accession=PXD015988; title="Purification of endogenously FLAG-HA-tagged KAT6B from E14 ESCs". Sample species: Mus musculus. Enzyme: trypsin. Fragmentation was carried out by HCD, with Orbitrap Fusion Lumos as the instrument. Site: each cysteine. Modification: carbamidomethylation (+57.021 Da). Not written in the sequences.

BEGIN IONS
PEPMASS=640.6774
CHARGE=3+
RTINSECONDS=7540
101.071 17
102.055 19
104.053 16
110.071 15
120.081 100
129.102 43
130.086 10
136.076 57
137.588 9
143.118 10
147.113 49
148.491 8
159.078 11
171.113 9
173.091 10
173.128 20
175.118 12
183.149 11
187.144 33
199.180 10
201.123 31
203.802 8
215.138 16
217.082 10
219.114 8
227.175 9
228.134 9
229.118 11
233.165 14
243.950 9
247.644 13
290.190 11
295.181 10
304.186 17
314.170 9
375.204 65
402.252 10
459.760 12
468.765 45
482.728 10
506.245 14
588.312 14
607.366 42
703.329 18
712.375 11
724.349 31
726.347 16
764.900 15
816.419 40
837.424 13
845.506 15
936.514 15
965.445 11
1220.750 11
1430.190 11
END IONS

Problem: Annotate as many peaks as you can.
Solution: 147.113: y1, 375.204: y3, 506.245: y4, 724.349: y6, 837.424: y7, 247.644: b4++, 607.366: b5, 304.186: b5++, 936.514: b8, 468.765: b8++, 129.102: y1-H2O, 130.086: y1-NH3, 295.181: b5-H2O++, 402.252: b7-H2O++, 459.760: b8-H2O++, 764.900: b13-NH3++, 173.128: int(SL-CO), 187.144: int(IT-CO), 199.180: int(LI-CO), 201.123: int(SL), 215.138: int(IT), 217.082: int(TD), 227.175: int(LI), 104.053: M immonium, 110.071: H immonium, 120.081: F immonium

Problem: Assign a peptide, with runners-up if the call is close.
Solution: {"RIHSLITDFLAFMPMK": "firm"}